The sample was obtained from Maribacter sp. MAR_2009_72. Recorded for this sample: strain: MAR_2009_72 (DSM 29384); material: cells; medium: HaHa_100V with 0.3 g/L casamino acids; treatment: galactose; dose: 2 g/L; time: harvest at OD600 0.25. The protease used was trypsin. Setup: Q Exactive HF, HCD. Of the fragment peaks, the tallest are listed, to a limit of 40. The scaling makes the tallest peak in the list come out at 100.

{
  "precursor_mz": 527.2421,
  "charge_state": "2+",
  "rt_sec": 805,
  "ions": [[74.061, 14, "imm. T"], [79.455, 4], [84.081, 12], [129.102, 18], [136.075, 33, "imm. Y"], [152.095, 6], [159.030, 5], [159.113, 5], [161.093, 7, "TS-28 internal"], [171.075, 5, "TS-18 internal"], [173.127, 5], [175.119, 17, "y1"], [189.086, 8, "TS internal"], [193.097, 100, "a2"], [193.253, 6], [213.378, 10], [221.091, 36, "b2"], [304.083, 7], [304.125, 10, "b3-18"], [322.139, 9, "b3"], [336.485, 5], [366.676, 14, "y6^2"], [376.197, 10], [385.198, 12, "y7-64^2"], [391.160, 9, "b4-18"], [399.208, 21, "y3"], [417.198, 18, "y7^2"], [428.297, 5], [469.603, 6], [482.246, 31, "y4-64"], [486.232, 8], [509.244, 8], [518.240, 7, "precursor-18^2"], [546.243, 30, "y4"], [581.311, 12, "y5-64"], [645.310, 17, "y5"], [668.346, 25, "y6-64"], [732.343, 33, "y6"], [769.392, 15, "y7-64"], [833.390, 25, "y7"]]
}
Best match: GYTSVM(+15.99)SHR
Probability correct: 0.99
Mods: oxidation on M6; Molecular formula: C43H68N14O15S; Theoretical neutral mass: 1052.4709 Da; Precursor error: -1.2 ppm; Intensity explained: 81%; Backbone bonds with an ion: 6 of 8; Peptide ends: one end was not made by the enzyme